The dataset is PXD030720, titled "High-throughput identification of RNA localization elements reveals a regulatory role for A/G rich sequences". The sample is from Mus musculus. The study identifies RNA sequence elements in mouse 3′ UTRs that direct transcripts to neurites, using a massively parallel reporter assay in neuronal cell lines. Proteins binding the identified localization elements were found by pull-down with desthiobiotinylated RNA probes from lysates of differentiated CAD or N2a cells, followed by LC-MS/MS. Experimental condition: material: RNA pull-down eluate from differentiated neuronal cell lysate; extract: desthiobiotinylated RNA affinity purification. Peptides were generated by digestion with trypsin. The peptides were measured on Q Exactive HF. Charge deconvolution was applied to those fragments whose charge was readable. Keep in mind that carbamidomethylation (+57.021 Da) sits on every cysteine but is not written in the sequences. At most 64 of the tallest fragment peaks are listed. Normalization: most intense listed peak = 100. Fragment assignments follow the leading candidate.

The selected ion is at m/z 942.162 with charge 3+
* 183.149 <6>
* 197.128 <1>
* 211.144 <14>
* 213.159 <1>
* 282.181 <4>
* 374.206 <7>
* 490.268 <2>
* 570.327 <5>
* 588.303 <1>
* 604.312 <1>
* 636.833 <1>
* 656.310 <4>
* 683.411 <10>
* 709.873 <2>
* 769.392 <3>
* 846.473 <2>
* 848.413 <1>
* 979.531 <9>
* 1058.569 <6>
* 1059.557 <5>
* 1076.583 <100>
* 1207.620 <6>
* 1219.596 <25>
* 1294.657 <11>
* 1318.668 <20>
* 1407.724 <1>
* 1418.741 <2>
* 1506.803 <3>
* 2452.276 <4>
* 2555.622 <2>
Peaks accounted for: y6+ at 656.310 | y7+ at 769.392 | y9+ at 979.531 | y9++ at 490.268 | y10+ at 1076.583 | y11+ at 1207.620 | y11++ at 604.312 | y12+ at 1294.657 | y13+ at 1407.724 | y14+ at 1506.803 | b2+ at 211.144 | b3+ at 374.206 | b5+ at 570.327 | b6+ at 683.411 | b7+ at 846.473 | b11+ at 1219.596 | b12+ at 1318.668 | y10-H2O+ at 1058.569 | y10-NH3+ at 1059.557 | a2+ at 183.149 | int. PV at 197.128 | int. VI at 213.159 | int. PVIYD at 588.303
Assignment: PLYPVIYDSNGVVLSMPPIINGNHSK
Match confidence: 0.99
Also possible: none
PTMs: none
Elemental formula: C129H202N32O37S
Calculated monoisotopic mass: 2823.4629 Da
Share of listed intensity explained: 94%
Bond coverage: 14 of 25
Source protein: Phenylalanine--tRNA ligase beta subunit (Farsb, Q9WUA2)
Position in protein: 218-243
Observed mass: 2823.464 Da